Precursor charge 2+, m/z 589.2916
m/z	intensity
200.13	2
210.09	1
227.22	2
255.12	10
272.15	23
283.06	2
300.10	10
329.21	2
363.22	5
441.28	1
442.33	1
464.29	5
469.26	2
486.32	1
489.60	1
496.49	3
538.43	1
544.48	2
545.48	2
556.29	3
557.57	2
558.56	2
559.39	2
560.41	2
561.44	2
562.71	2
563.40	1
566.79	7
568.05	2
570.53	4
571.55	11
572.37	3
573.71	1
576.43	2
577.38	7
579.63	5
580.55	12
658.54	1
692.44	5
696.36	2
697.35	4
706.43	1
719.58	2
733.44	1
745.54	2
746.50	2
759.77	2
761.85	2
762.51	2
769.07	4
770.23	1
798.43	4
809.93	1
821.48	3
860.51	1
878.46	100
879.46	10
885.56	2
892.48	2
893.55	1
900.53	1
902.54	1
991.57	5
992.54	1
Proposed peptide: WIGEDLTSEK
Confidence in the match: 99%
Modifications: none
Molecular formula: C52H80N12O19
Calculated monoisotopic mass: 1176.5663 Da
Error: +2.0 ppm
Explained intensity: 64%
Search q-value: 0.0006
From protein: Ribonucleoside-triphosphate reductase class III catalytic subunit (SAMN02745229_02408, A0A1M5ZM08)
Residues: 511-520
What each peak is:
y3 +SEK: 363.22
y4 +T: 464.29
y5 +L: 577.38
y6 +D: 692.44
y7 +E: 821.48
y8 +G: 878.46
y9 +I: 991.57
y9++: 496.49
b2 +WI: 300.10
b4-NH3: 469.26
b6-NH3: 697.35
b7-NH3: 798.43
a2: 272.15
precursor-H2O++: 580.55
y8 13C: 879.46
y9 13C: 992.54

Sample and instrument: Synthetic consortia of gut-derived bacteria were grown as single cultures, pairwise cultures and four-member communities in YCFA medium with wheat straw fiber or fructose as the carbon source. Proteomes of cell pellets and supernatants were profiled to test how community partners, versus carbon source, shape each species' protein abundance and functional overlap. Digested with trypsin. The peptide ions were fragmented by CID. Expect fragment mass errors of up to 0.5 m/z.